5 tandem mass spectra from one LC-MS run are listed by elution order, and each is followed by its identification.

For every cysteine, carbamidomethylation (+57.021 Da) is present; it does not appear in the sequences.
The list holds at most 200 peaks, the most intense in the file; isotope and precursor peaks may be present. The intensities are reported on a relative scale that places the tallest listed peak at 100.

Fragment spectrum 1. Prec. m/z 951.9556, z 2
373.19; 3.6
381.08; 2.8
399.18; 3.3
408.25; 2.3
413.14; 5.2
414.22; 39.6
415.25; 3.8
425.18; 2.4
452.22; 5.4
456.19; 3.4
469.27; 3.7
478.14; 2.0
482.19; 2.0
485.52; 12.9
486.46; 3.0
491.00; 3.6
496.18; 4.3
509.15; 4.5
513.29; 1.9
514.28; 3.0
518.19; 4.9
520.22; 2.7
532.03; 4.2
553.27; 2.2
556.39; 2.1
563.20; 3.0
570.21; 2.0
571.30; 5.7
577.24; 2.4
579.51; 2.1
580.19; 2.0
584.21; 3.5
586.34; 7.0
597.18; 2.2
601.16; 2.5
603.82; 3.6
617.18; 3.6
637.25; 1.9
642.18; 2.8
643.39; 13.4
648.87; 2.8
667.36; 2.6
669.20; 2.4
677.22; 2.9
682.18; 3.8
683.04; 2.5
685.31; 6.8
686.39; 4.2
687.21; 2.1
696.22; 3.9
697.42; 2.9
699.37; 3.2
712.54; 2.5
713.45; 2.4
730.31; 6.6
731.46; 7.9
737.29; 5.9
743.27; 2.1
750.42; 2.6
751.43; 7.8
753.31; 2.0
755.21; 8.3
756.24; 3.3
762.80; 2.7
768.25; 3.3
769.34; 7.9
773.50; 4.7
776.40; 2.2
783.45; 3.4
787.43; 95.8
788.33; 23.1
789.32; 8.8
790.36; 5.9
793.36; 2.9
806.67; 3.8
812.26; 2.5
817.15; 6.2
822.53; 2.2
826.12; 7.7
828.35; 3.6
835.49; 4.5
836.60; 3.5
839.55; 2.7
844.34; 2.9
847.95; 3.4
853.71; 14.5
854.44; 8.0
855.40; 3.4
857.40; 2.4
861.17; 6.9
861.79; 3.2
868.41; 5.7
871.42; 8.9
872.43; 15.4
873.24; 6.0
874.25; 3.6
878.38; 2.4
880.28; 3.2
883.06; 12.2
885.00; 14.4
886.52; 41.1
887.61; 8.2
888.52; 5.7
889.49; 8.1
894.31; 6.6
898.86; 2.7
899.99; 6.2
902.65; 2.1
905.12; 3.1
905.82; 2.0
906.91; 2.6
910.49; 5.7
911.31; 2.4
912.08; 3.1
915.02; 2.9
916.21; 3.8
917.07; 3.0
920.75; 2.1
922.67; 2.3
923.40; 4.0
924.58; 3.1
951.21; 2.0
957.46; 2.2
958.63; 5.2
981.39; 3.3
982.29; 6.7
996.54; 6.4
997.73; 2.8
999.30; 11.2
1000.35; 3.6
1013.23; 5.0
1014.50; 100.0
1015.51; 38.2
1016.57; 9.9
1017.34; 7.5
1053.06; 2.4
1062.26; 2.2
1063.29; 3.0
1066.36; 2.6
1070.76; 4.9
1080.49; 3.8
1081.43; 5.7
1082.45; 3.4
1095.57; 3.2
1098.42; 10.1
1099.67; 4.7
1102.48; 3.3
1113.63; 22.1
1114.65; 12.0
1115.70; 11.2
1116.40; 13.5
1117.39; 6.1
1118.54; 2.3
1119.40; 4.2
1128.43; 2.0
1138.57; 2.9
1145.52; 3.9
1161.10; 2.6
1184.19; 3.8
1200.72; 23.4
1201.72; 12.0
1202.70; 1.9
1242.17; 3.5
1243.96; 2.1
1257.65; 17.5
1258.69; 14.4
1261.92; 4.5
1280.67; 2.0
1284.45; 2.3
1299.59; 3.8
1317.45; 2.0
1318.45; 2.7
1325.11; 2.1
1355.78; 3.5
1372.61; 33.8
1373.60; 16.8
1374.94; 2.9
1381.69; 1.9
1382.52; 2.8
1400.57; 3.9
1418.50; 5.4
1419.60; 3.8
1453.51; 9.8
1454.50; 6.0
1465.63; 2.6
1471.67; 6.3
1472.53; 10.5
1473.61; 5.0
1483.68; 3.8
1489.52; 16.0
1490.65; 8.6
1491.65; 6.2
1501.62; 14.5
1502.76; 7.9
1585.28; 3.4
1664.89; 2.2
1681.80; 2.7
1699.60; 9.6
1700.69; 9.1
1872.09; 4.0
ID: SANEEN[+0.9840]GSVGAVGSGTAPIGK
Probability correct: 95%
Bond coverage: 15 of 20
Protein's organism: Trypanosoma cruzi
Stretches of unproven order: S1-E4, P18-I19, G20-K21
Peak annotations: {"414.22": "y4", "415.25": "y4 13C", "586.34": "y6", "643.39": "y7", "685.31": "b7-H2O", "730.31": "y8", "769.34": "y9-H2O", "787.43": "y9", "788.33": "y9 13C", "868.41": "y10-H2O", "871.42": "b9-H2O", "872.43": "b9-NH3", "873.24": "b9-NH3 13C", "886.52": "y10", "887.61": "y10 13C", "889.49": "b9", "957.46": "y11", "996.54": "y12-H2O", "997.73": "y12-H2O 13C", "999.30": "b11-H2O", "1014.50": "y12", "1015.51": "y12 13C", "1095.57": "y13-H2O", "1098.42": "b12-H2O", "1113.63": "y13", "1114.65": "y13 13C", "1116.40": "b12", "1117.39": "b12 13C", "1200.72": "y14", "1201.72": "y14 13C", "1257.65": "y15", "1258.69": "y15 13C", "1299.59": "b15-H2O", "1317.45": "b15", "1372.61": "y16", "1373.60": "y16 13C", "1400.57": "b16-H2O", "1418.50": "b16", "1419.60": "b16 13C", "1471.67": "b17-H2O", "1472.53": "b17-NH3", "1473.61": "b17-NH3 13C", "1483.68": "y17-H2O", "1489.52": "b17", "1490.65": "b17 13C", "1501.62": "y17", "1502.76": "y17 13C", "1681.80": "b19-H2O", "1699.60": "b19", "1700.69": "b19 13C"}

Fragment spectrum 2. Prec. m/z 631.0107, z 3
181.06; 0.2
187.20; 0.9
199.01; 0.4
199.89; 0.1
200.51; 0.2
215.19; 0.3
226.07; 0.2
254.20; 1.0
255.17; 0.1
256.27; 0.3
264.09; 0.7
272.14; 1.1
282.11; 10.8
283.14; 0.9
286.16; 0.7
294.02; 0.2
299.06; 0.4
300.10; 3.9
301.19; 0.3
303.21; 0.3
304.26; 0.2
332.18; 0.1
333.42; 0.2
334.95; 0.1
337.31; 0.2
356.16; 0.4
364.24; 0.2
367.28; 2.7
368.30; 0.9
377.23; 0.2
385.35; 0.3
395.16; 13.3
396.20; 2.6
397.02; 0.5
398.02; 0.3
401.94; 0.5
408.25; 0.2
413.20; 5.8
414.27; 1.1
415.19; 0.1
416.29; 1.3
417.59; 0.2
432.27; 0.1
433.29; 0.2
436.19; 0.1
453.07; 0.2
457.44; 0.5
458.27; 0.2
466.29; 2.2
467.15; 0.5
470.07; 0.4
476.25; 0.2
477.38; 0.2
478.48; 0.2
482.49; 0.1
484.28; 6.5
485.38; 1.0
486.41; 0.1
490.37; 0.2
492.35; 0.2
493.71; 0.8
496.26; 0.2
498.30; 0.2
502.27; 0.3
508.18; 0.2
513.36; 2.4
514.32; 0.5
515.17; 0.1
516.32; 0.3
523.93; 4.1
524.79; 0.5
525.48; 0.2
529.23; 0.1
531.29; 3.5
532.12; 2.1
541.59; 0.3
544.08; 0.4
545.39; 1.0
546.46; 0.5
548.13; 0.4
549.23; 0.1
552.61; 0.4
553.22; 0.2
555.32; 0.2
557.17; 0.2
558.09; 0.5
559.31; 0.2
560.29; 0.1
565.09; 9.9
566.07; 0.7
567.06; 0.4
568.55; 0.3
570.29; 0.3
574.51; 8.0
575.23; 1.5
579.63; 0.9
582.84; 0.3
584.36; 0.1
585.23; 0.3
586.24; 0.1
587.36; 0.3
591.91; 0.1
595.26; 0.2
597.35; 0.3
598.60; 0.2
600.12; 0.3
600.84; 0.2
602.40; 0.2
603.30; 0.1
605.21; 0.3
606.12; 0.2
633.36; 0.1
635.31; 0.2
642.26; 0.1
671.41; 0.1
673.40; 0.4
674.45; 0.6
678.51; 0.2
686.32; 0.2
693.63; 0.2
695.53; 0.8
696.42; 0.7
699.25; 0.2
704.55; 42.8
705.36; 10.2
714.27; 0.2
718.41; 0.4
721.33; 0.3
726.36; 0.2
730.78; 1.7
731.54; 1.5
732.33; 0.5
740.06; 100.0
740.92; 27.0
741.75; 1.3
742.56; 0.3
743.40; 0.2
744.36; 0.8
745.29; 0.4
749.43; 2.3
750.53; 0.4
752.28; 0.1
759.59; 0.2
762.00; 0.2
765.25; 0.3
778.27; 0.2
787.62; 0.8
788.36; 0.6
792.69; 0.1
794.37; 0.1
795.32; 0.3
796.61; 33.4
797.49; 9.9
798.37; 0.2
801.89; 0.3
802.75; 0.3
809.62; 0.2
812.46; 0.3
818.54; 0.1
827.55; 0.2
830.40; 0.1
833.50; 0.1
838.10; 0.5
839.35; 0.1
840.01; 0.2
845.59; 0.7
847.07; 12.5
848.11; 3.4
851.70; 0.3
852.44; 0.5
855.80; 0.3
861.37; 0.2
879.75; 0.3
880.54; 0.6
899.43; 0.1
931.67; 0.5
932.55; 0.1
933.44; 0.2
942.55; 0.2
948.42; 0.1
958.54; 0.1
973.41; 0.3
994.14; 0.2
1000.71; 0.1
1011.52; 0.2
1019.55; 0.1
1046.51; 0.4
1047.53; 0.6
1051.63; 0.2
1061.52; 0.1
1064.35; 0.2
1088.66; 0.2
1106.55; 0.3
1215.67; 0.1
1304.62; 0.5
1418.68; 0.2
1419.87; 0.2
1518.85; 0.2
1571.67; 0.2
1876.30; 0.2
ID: [+27.9949]-GLTIAFLTDEEKEIKR
Probability correct: 85%
Bond coverage: 6 of 15
Protein's organism: Trypanosoma cruzi
Stretches of unproven order: G1-L2, F6-L7, D9-R16
Peak annotations: {"282.11": "b3-H2O", "300.10": "b3", "395.16": "b4-H2O", "396.20": "b4-H2O 13C", "413.20": "b4", "414.27": "b4 13C", "484.28": "b5", "485.38": "b5 13C", "523.93": "y8++", "531.29": "y13+++", "565.09": "y14+++", "574.51": "y9++", "704.55": "y11++", "740.06": "y12++", "796.61": "y13++", "847.07": "y14++"}

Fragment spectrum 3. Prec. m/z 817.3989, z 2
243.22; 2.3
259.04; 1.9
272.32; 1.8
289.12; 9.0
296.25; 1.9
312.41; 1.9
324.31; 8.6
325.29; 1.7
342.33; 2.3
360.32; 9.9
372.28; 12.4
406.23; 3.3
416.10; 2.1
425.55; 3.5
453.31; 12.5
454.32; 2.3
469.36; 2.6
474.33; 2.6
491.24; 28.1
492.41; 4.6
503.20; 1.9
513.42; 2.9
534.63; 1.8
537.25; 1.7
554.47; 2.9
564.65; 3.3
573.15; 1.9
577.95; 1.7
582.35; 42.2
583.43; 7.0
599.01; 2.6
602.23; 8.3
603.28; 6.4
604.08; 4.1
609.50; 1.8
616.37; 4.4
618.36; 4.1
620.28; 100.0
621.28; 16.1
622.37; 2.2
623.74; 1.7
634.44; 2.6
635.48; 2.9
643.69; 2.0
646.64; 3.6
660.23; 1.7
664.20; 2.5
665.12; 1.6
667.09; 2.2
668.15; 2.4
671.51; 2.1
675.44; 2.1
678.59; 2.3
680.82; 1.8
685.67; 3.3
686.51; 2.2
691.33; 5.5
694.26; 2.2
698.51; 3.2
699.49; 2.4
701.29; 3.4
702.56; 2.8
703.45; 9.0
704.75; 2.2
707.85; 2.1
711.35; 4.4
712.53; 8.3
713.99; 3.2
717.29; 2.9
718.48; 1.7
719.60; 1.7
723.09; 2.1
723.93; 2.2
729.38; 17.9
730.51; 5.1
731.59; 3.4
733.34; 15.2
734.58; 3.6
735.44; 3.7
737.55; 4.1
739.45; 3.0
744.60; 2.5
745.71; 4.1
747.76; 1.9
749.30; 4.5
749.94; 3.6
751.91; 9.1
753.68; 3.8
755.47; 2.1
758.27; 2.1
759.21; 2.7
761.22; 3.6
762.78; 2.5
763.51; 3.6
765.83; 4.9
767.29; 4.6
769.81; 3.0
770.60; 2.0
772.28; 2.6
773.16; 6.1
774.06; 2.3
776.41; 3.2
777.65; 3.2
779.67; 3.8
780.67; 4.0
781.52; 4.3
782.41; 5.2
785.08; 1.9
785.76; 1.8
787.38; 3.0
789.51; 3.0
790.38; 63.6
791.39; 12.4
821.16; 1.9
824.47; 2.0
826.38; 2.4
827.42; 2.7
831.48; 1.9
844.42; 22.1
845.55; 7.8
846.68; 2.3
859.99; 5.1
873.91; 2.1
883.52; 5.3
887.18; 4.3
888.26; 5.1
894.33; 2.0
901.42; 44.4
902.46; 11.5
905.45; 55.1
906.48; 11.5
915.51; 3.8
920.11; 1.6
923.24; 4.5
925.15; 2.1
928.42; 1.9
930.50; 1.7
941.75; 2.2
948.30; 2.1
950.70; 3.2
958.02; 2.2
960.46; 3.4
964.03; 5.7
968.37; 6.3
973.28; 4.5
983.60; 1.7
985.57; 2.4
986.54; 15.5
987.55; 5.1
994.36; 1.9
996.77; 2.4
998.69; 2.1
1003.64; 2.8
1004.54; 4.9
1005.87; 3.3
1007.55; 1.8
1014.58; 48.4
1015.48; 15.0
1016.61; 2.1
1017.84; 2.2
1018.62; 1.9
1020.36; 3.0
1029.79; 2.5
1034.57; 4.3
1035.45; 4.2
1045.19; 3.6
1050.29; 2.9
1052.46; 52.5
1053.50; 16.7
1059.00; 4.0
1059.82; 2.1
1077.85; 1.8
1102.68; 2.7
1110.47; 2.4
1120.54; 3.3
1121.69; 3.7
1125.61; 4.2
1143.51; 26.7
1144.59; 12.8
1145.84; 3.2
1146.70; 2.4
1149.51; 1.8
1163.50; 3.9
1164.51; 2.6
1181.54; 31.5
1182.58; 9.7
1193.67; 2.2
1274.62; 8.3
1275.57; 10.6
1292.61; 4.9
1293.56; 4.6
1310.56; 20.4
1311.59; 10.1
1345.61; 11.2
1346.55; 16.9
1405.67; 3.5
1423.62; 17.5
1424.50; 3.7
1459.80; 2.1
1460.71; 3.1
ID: [+26.0157]-LAIEEFDGIEMANR
Probability correct: 90%
Bond coverage: 11 of 13
Protein's organism: Trypanosoma cruzi
Stretches of unproven order: L1-A2, N13-R14
Peak annotations: {"289.12": "y2", "324.31": "b3", "360.32": "y3", "453.31": "b4", "454.32": "b4 13C", "491.24": "y4", "492.41": "y4 13C", "582.35": "b5", "583.43": "b5 13C", "602.23": "y5-H2O", "620.28": "y5", "621.28": "y5 13C", "703.45": "y12-H2O++", "711.35": "b6-H2O", "712.53": "y12++", "729.38": "b6", "730.51": "b6 13C", "733.34": "y6", "790.38": "y7", "791.39": "y7 13C", "826.38": "b7-H2O", "844.42": "b7", "845.55": "b7 13C", "901.42": "b8", "902.46": "b8 13C", "905.45": "y8", "906.48": "y8 13C", "986.54": "a9", "1014.58": "b9", "1015.48": "b9 13C", "1052.46": "y9", "1053.50": "y9 13C", "1125.61": "b10-H2O", "1143.51": "b10", "1144.59": "b10 13C", "1163.50": "y10-H2O", "1181.54": "y10", "1182.58": "y10 13C", "1274.62": "b11", "1310.56": "y11", "1311.59": "y11 13C", "1345.61": "b12", "1405.67": "y12-H2O", "1423.62": "y12", "1424.50": "y12 13C"}

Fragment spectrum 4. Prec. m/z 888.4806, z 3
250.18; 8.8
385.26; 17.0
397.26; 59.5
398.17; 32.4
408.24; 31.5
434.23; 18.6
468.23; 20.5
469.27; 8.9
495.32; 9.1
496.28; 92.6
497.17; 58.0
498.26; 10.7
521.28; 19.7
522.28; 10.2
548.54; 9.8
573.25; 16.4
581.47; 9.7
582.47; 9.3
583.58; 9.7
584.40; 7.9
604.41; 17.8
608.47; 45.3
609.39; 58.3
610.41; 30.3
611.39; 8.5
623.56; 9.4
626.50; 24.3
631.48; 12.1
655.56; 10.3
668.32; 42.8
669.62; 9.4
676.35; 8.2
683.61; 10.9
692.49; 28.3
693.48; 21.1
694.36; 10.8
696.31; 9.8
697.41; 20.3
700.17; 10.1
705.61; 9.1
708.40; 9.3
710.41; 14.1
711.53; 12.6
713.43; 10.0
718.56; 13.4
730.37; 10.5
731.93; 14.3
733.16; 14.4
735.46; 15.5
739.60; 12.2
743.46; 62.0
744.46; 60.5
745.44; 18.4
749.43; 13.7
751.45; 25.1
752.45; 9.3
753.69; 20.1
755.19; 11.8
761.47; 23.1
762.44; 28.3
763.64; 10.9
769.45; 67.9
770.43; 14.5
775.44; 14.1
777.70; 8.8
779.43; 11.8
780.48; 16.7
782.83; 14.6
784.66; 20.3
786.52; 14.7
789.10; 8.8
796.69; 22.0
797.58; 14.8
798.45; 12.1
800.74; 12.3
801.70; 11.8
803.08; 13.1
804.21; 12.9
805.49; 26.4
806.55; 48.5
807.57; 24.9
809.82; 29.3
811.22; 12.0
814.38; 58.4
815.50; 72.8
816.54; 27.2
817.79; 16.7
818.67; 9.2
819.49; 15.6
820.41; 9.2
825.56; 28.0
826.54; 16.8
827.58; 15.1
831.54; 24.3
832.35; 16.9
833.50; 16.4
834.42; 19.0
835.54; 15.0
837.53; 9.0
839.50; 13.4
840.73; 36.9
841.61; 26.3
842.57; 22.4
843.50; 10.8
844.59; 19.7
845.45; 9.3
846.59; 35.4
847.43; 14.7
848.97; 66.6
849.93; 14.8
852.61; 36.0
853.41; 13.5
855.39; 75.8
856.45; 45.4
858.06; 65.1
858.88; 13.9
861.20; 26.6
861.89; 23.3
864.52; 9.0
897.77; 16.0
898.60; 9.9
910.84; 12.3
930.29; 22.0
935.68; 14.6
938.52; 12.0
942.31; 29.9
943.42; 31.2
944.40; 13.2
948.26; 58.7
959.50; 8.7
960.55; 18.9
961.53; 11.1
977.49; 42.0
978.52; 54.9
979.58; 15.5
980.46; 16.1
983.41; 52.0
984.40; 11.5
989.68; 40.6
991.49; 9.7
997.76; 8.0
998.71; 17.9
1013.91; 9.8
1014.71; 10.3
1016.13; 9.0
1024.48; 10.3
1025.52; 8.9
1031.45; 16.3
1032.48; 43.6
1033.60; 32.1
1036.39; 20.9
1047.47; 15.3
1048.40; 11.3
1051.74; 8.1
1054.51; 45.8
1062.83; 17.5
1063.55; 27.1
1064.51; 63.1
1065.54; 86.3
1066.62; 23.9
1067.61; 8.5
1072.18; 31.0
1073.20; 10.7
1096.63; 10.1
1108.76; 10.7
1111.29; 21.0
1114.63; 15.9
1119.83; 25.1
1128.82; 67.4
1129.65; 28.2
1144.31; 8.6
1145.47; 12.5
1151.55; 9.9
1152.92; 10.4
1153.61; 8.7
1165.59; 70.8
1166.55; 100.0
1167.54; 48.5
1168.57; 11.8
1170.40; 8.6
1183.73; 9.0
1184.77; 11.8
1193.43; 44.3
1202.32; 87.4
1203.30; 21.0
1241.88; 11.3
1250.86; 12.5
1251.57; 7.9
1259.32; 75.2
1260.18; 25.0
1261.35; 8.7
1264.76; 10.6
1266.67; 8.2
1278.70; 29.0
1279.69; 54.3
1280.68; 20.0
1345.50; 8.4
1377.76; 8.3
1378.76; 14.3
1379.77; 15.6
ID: TGRPLLIIADDVESEALTTM[+15.9949]IFNK
Probability correct: 90%
Bond coverage: 14 of 23
Stretches of unproven order: T1-I7, S14-E15, L17-T18
Peak annotations: {"408.24": "y3", "521.28": "y4", "668.32": "y5", "697.41": "b13++", "751.45": "b7", "752.45": "b7 13C", "769.45": "y6", "770.43": "y6 13C", "805.49": "b15++", "840.73": "b16++", "864.52": "b8", "935.68": "b9", "948.26": "b18++", "983.41": "y8", "984.40": "y8 13C", "998.71": "b19++", "1054.51": "y9", "1072.18": "b20++", "1128.82": "b21++", "1165.59": "b11", "1202.32": "b22++", "1259.32": "b23++", "1264.76": "b12"}

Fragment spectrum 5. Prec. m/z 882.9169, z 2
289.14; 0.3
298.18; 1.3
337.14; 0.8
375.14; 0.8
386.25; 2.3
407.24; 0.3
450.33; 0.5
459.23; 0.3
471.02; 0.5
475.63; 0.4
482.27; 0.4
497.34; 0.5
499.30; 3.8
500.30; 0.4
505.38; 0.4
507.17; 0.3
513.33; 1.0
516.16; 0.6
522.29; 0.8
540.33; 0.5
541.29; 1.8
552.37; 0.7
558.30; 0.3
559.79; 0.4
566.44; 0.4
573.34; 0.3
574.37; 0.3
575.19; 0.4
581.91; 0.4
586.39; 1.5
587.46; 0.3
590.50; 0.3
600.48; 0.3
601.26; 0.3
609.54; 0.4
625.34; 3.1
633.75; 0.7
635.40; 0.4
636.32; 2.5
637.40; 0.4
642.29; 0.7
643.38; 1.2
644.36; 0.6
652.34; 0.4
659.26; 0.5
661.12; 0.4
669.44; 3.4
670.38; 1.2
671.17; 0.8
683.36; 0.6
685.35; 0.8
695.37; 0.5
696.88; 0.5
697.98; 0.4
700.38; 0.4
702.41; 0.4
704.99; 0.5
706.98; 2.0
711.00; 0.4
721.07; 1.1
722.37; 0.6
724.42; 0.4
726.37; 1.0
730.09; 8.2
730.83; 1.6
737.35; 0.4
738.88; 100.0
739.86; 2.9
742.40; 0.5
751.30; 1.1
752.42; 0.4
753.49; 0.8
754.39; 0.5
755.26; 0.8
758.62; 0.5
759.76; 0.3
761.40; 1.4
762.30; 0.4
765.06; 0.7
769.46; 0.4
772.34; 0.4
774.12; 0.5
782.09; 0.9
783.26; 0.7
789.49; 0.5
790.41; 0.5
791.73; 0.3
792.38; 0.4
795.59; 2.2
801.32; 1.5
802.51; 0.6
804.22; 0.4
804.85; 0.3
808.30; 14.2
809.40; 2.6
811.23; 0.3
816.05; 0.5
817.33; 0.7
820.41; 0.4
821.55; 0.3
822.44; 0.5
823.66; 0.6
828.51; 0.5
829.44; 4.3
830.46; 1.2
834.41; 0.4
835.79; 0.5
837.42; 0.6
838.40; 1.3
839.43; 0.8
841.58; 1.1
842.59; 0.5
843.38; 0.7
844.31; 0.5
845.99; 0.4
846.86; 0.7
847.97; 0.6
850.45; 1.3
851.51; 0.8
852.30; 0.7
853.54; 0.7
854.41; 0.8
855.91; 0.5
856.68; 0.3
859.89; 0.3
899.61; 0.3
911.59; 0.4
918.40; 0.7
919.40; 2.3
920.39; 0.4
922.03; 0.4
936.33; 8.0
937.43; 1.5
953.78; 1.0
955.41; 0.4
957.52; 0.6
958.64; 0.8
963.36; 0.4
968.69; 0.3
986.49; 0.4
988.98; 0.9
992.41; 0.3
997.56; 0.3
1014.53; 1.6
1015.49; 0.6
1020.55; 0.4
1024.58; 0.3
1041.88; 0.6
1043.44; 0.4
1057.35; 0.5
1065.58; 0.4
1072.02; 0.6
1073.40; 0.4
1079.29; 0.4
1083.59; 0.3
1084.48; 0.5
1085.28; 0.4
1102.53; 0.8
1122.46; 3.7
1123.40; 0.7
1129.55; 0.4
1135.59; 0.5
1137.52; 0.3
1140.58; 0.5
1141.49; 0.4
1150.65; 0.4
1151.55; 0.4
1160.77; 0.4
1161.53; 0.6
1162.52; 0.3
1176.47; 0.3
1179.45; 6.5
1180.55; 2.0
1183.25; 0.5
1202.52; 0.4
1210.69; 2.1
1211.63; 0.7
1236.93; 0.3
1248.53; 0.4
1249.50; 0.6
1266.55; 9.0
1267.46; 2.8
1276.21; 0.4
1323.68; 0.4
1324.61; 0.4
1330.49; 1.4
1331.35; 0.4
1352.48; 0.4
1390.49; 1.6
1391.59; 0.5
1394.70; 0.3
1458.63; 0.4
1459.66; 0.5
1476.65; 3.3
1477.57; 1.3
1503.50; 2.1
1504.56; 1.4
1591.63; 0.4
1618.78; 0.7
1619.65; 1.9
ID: [+27.9949]-FIPISGWQGDNM[+15.9949]IDK
Probability correct: 85%
Bond coverage: 9 of 14
Protein's organism: Trypanosoma cruzi
Stretches of unproven order: G9-D10, N11-K15
Peak annotations: {"386.25": "b3", "499.30": "b4", "500.30": "b4 13C", "625.34": "b6-H2O", "636.32": "y5", "637.40": "y5 13C", "730.09": "y13-H2O++", "738.88": "y13++", "795.59": "y14++", "808.30": "y7", "809.40": "y7 13C", "829.44": "b7", "830.46": "b7 13C", "919.40": "y8-NH3", "920.39": "y8-NH3 13C", "936.33": "y8", "937.43": "y8 13C", "1122.46": "y9", "1123.40": "y9 13C", "1179.45": "y10", "1180.55": "y10 13C", "1266.55": "y11", "1267.46": "y11 13C", "1476.65": "y13", "1477.57": "y13 13C"}

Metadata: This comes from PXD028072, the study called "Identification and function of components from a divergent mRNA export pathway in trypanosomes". The sample under study is from Trypanosoma cruzi Dm28c. Experimental condition: strain: Dm28c; treatment: pull-down bait TcSub2. Proteins were proteolysed with trypsin. Measurements were performed with LTQ Orbitrap XL ETD as the instrument. MS2 resolution: low (0.5 m/z tolerance).